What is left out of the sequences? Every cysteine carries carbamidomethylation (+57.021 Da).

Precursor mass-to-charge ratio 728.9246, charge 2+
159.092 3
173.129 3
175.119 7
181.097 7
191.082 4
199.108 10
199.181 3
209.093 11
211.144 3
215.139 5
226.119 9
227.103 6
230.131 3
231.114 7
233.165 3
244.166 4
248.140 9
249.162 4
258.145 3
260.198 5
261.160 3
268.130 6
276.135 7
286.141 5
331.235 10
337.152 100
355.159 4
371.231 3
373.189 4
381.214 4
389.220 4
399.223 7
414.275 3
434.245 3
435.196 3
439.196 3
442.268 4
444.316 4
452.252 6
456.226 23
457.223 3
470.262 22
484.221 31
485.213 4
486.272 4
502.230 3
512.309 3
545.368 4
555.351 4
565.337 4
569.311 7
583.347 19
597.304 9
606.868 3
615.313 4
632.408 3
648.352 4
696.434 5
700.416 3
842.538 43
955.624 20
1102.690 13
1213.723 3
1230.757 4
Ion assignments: 337.152: b3-18 | 842.538: y8 | 484.221: b4-18 | 470.262: internal PSTIA | 955.624: y9 | 583.347: internal PSTIAI | 1102.690: y10 | 209.093: b2-18 | 199.108: a2 | 331.235: y3 | 248.140: internal QF-28 | 226.119: internal PQ | 597.304: b5-18 | 399.223: internal IPST | 276.135: internal QF | 268.130: internal PST-18 | 227.103: b2 | 215.139: internal TI | 286.141: internal PST | 260.198: y2 | 444.316: y4 | 373.189: internal PQF | 615.313: b5 | 389.220: internal QFI | 355.159: b3 | 486.272: internal PQFI | 545.368: y5 | 1230.757: y11 | 502.230: b4 | 632.408: y6 | 211.144: internal IP | 233.165: internal FI-28 | 261.160: internal FI | 1213.723: y11-17 | 606.868: y11-18(2+)
Peptide call: EPQFIIPSTIAIK
Confidence: 0.99
Calculated mass: 1455.8337 Da | Precursor error: +0.6 ppm | Intensity explained: 75% | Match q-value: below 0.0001 | Taxon: Bombyx mori | Measured neutral mass: 1455.835 Da

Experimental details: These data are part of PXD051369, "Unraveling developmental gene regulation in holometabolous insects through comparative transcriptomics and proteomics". The specimen is from Bombyx mori. Sample details: material: whole animal; time: pupa, day 3 post-pupation; stage: pupa. Digestion was done with trypsin. Instrument used: Orbitrap Exploris 480. Fragmentation used: HCD.